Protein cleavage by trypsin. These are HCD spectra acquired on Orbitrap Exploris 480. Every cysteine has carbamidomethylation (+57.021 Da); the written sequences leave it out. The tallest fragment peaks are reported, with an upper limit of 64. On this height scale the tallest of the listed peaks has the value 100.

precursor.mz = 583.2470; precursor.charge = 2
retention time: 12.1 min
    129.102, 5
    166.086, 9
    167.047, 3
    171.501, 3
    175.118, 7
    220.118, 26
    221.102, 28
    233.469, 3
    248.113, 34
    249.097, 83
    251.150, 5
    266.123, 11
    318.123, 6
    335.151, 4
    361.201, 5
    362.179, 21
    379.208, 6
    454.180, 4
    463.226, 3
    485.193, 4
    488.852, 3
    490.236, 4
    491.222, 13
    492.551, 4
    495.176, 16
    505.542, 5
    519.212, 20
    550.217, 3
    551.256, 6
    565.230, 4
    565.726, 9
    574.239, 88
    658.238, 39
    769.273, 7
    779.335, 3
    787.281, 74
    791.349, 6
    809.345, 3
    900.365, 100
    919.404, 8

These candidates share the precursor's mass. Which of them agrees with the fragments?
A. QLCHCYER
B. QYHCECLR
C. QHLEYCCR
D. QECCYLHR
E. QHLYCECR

C, peptide QHLEYCCR. Series b and y, matched ions: 2 for A, 2 for B, 9 for C, 2 for D and 7 for E.

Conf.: 0.99
Fragment assignments: y1 (175.118), b2-H2O (248.113), b2-NH3 (249.097), internal HL (251.150), b2 (266.123), y2-NH3 (318.123), y2 (335.151), b3-H2O (361.201), b3-NH3 (362.179), b3 (379.208), b4-H2O (490.236), b4-NH3 (491.222), y3 (495.176), y7 2+ (519.212), parent-H2O 2+ (574.239), y4 (658.238), y5-H2O (769.273), y5 (787.281), y6 (900.365)